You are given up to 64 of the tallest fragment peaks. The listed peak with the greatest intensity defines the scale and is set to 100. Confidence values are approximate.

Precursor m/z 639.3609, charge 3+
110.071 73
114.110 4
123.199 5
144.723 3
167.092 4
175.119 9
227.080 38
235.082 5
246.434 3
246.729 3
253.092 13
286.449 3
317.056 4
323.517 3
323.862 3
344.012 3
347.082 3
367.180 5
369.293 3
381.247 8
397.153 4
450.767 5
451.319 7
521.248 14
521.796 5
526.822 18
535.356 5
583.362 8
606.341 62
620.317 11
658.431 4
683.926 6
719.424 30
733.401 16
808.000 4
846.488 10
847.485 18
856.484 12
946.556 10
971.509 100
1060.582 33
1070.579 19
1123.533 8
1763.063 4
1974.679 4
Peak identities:
* 175.12 = y1
* 521.25 = y5
* 620.32 = y6
* 733.40 = y7
* 846.49 = y8
* 1060.58 = y10
* 606.34 = b3
* 719.42 = b4
* 856.48 = b5
* 971.51 = b6
* 1070.58 = b7
* 253.09 = internal HD
* 110.07 = immonium H
Peptide call: [TMTpro]-VSDIHDVILVGGMTR
Confidence in the match: 0.99
Chemical formula: C77[13C]7H143N21[15N]2O25S; Precursor mass error: +4.5 ppm; Matched intensity: 65%; Bond coverage: 9 of 14; Order not shown by the fragments: V1-D3, G11-T14

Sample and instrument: Protease for the digest: trypsin. Spectra were acquired on Orbitrap Exploris 480. The software merged each recognised isotope cluster into one peak at charge 1.